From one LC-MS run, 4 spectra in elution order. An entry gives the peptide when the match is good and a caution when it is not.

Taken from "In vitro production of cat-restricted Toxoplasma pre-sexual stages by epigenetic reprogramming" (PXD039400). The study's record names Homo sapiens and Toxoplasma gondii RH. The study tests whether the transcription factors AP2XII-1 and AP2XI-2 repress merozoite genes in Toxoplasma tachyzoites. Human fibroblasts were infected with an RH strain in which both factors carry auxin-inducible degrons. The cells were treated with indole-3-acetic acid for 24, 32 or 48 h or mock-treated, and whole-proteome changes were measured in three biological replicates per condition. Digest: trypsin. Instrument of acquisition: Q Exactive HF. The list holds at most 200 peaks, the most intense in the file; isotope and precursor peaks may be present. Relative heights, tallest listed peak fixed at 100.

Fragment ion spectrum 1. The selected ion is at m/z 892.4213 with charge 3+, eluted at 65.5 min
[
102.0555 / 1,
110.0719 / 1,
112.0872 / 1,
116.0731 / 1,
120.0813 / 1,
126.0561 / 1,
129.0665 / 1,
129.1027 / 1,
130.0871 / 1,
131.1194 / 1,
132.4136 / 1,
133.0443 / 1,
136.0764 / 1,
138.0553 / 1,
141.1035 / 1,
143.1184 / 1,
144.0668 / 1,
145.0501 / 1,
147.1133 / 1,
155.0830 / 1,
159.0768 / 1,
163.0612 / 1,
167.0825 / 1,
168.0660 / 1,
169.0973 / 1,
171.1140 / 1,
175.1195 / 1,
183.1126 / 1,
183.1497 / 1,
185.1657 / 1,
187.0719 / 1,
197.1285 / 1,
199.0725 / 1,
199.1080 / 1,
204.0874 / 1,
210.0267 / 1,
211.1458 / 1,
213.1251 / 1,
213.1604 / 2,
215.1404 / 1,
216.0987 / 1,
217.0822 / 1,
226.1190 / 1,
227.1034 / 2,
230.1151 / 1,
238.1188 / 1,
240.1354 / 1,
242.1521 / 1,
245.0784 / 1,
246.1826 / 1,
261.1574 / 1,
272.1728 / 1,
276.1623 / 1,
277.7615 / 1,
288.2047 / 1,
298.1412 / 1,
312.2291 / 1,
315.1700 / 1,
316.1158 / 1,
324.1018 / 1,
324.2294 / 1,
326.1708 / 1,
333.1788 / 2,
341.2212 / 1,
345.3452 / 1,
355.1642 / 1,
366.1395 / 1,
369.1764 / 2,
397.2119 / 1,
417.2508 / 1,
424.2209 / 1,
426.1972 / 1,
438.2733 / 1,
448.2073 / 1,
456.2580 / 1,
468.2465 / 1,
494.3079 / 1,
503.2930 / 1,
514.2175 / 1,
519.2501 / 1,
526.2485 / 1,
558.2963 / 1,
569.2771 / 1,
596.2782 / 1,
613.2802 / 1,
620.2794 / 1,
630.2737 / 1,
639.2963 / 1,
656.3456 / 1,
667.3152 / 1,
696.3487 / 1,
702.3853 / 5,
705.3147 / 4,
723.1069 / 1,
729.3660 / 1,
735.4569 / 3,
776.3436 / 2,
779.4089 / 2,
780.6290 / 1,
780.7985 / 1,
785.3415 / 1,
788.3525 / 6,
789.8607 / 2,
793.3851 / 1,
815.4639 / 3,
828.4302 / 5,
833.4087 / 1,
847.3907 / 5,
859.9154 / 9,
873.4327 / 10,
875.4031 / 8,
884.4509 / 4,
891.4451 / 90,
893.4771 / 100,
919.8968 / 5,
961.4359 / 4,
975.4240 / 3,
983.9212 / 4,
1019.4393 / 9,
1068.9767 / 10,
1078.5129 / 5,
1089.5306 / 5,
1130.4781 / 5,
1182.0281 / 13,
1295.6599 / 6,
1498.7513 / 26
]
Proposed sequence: LVVPEVAESGDATDSDKNAAGEADGEK as its M+1 isotope (prob. 99%)
Monoisotopic mass: 2673.2253 Da; Bonds covered: 16 of 26; Protein: DnaK family domain containing protein (BN1205_012935, A0A125YRM9); Organism: Toxoplasma gondii; Order not shown by the fragments: L1-V2, P4-E5, E8-D11, A12-D16, G21-E22
Assignments: 102.0555 imm E, 129.1027 y1-H2O+, 130.0871 y1-NH3+, 147.1133 y1+, 185.1657 a2+, 213.1604 b2+, 216.0987 y4-NH3++, 276.1623 y2+, 312.2291 b3+, 315.1700 y3-H2O+, 316.1158 EAD internal, 333.1788 y3+, 397.2119 PEVA internal, 448.2073 y4+, 519.2501 y5+, 630.2737 y6-H2O+, 705.3147 y7+, 776.3436 y8+, 788.3525 y24+++, 789.8607 y16++, 847.3907 y9+, 961.4359 y10+, 975.4240 y20-NH3++, 983.9212 y20++, 1019.4393 y21++, 1068.9767 y22++, 1078.5129 b22++, 1089.5306 y11+, 1182.0281 y24++

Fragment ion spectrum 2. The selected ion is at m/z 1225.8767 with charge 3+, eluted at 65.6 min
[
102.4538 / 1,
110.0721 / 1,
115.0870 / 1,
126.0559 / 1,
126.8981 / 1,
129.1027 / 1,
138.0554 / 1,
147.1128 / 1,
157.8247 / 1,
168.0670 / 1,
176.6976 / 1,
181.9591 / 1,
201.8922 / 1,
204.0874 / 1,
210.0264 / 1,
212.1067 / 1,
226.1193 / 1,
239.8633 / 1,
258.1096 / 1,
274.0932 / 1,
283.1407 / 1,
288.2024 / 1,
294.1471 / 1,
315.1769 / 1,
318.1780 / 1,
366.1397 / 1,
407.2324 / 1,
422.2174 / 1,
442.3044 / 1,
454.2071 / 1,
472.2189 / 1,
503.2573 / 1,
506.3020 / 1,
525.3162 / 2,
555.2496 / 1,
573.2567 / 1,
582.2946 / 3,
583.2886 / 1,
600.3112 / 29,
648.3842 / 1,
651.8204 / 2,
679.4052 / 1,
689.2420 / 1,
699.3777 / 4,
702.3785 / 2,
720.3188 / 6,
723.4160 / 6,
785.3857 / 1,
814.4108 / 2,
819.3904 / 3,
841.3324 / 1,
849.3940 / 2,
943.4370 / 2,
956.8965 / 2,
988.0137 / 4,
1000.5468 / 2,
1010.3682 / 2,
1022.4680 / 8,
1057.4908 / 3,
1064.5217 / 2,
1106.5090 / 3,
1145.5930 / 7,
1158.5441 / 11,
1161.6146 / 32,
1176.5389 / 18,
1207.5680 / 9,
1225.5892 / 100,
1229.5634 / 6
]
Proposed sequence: TGRPLPTPEDM(+15.99)EAALN(+0.98)DC(+57.02)TSSGEATNEDVPGQGNK (prob. 55%); alternatively TGRPLPTPEDM(+15.99)EAALNDC(+57.02)TSSGEATNEDVPGQGNK as its M+1 isotope (prob. 35%)
Either deamidation, or the instrument picked a heavier isotope.
Protein: Dihydropteroate synthase (BN1205_074700, B6KBG5); Organism: Toxoplasma gondii
Assignments under the best match: 129.1027 y1-H2O+, 147.1128 y1+, 258.1096 GEA internal, 283.1407 PGQ internal, 315.1769 b3+, 318.1780 y3+, 454.2071 PGQGN internal, 472.2189 y9++, 503.2573 y5+, 525.3162 b5+, 583.2886 y6-NH3+, 600.3112 y6+, 689.2420 PEDM(+15.99)EA internal, 699.3777 y7+, 723.4160 b7+, 814.4108 y8+, 943.4370 y9+, 1057.4908 y10+, 1064.5217 b10+, 1158.5441 y11+, 1229.5634 y12+

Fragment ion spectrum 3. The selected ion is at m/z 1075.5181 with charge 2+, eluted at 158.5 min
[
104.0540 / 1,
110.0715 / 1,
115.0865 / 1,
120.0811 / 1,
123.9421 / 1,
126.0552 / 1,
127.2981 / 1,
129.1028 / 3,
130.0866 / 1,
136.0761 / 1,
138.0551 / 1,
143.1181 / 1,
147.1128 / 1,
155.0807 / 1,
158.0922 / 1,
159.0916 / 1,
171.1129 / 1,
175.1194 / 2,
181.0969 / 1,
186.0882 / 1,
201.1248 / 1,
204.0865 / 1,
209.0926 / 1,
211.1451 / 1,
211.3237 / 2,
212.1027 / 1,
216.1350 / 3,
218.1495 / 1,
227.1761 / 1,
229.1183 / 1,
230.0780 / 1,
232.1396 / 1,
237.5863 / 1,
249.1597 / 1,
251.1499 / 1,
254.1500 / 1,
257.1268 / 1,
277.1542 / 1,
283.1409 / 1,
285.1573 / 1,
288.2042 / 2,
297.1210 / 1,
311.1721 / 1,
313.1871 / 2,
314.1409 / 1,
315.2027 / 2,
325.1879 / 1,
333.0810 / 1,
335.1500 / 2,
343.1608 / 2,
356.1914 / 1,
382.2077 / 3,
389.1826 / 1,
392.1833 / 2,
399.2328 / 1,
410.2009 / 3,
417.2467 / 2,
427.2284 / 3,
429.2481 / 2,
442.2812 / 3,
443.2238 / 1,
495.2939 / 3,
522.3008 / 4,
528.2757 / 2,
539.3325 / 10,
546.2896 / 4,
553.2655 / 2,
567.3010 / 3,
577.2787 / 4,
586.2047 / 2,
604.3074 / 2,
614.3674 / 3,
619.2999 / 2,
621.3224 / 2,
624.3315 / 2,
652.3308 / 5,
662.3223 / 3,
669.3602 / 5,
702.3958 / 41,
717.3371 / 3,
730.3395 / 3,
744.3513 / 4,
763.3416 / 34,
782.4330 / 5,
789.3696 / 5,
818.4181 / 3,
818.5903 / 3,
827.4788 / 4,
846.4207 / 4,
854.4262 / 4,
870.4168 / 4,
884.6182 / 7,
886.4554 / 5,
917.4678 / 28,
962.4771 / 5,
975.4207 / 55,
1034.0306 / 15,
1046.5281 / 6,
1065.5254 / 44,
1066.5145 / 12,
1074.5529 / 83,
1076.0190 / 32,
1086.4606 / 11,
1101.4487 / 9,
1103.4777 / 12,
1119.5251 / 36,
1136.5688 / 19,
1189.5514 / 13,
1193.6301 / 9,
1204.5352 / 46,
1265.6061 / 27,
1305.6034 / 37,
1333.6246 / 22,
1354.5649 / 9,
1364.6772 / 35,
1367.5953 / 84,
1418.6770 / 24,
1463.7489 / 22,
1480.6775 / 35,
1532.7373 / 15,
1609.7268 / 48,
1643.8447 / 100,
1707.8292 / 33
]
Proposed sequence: GLNAALEIYTQPDGELEC(+57.02)R as its M+1 isotope (prob. 99%)
Monoisotopic mass: 2148.0157 Da; Bonds covered: 14 of 18; Order not shown by the fragments: G1-L2, P12-D13, G14-E15, L16-E17
Assignments: 136.0761 imm Y, 143.1181 a2+, 158.0922 y1-NH3+, 171.1129 b2+, 175.1194 y1+, 257.1268 NAA internal, 285.1573 b3+, 335.1500 y2+, 356.1914 b4+, 399.2328 a5+, 410.2009 b5-NH3+, 427.2284 b5+, 522.3008 b6-H2O+, 577.2787 y4+, 652.3308 b7-NH3+, 669.3602 b7+, 763.3416 y6+, 782.4330 b8+, 975.4207 y8+, 1066.5145 precursor-NH3++, 1086.4606 y9-NH3+, 1103.4777 y9+, 1204.5352 y10+, 1367.5953 y11+, 1480.6775 y12+, 1609.7268 y13+

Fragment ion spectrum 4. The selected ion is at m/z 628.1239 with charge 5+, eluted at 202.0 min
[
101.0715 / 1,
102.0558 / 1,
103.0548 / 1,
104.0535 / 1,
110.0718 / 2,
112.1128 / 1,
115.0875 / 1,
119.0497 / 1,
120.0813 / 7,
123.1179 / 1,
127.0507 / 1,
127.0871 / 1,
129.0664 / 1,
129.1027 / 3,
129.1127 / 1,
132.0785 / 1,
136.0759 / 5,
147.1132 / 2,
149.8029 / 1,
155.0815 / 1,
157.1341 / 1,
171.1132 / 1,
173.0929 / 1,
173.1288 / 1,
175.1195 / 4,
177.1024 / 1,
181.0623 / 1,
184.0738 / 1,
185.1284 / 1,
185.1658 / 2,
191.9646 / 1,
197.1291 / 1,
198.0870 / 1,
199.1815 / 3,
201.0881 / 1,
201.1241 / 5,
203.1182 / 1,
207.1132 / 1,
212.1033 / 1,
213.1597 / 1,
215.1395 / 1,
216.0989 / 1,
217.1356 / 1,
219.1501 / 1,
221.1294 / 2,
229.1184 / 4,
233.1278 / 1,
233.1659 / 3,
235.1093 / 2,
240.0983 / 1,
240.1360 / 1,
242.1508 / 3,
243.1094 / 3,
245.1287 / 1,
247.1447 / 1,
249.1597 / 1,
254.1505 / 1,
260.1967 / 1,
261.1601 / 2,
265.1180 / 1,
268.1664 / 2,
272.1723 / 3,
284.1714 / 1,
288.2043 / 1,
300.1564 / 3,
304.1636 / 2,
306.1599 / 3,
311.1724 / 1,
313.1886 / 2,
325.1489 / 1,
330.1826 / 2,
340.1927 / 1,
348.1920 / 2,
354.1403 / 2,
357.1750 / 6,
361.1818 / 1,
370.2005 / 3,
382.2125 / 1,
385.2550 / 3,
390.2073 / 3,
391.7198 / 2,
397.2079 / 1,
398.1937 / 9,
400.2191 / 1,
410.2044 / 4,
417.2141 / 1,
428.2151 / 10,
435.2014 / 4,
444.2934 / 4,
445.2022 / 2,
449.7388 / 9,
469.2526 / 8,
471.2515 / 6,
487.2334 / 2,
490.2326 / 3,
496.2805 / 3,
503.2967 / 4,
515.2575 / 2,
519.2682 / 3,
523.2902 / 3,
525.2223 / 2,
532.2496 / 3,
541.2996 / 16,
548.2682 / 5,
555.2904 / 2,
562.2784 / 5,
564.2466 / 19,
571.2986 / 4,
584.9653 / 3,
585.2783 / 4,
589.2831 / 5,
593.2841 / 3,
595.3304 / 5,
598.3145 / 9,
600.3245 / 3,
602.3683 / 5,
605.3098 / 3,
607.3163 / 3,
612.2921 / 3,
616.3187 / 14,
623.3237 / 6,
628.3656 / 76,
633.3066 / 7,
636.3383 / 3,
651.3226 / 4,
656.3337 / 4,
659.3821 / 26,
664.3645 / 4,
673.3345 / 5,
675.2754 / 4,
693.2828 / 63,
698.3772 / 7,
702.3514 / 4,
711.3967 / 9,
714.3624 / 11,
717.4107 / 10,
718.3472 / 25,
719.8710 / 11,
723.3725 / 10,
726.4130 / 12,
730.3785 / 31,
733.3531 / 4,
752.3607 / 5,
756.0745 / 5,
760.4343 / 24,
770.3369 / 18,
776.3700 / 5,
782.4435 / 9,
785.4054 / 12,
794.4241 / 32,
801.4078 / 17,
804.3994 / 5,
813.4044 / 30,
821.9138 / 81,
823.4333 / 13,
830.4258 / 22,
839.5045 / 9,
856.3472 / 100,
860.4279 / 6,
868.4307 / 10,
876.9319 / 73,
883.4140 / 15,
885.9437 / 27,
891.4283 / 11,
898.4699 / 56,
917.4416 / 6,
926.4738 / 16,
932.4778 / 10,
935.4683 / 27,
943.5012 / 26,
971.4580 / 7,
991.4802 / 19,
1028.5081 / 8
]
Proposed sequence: AGLADILGAAGNQNVQGEEQQKLDVFANHK as its M+1 isotope (prob. 75%); alternatively AGLADILGAAGNQN(+0.98)VQGEEQQKLDVFANHK (prob. 5%); alternatively AGLADILGAAGN(+0.98)QNVQGEEQQKLDVFANHK (prob. 5%)
Either deamidation, or the instrument picked a heavier isotope.
Protein: fructose-bisphosphatase (BN1205_004290, A0A0F7VES8); Organism: Toxoplasma gondii
Assignments under the best match: 101.0715 a2+, 102.0558 imm E, 110.0718 imm H, 120.0813 imm F, 129.0664 b2+, 129.1027 y1-H2O+, 147.1132 y1+, 242.1508 b3+, 243.1094 AGN internal, 284.1714 y2+, 300.1564 LAD internal, 313.1886 b4+, 357.1750 GLAD internal, 400.2191 a5+, 410.2044 b5-H2O+, 428.2151 b5+, 469.2526 y4+, 523.2902 b6-H2O+, 541.2996 b6+, 600.3245 y10++, 616.3187 y5+, 664.3645 y11++, 711.3967 b8+, 719.8710 y12-H2O++, 782.4435 b9+, 821.9138 y14++, 830.4258 y7+, 876.9319 y15-H2O++, 885.9437 y15++, 926.4738 y8-NH3+, 935.4683 y16++, 943.5012 y8+